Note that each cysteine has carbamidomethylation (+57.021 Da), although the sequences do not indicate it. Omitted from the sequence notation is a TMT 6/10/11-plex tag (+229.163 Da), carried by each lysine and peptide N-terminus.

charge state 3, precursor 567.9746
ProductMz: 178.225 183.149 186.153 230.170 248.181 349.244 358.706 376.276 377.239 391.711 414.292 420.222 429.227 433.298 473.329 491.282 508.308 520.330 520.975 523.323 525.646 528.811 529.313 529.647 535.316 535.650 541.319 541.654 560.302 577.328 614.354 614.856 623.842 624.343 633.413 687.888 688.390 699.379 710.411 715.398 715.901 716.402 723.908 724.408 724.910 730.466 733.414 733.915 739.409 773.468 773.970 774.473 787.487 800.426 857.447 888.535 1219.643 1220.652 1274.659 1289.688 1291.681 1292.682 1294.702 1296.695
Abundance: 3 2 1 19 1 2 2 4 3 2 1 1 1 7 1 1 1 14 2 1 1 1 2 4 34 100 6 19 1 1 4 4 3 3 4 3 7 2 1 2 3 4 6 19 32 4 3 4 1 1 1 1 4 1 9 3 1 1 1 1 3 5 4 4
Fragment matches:
* 376.276 = y1
* 433.298 = y2
* 520.330 = y3
* 633.413 = y4
* 730.466 = y5
* 787.487 = y6
* 888.535 = y7
* 377.239 = b1
* 491.282 = b3
* 614.354 = y11-H3PO4 2+
* 560.302 = b4-H3PO4
* 716.402 = b5-H3PO4
* 358.706 = b5-H3PO4 2+
* 349.244 = a1
* 535.316 = p-H3PO4 3+
* 230.170 = tag ion
* 614.856 = y11-H3PO4 2+ isotope
Match: FGGS(+79.97)RTGPLSGK
Reliability: high
Formula: C66[13C]8H123N18[15N]2O23P
Theoretical neutral mass: 1700.9017 Da
Mass error: +0.2 ppm
Matched intensity: 29%
Cleavages seen: 9 of 11
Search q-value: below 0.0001
Stretches of unproven order: S4-R5

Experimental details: Taxon: Mus musculus. Sample conditions: strain: mouse embryonic fibroblasts; material: cells; medium: 25 mM glucose medium; extract: Fe-NTA phosphopeptide enrichment; mixed genotypes: IRE1 knockout and IRE1 knockout with IRE1-HA re-expression. Proteins were subjected to digestion with trypsin. Instrument: Orbitrap Fusion Lumos; fragmentation: HCD.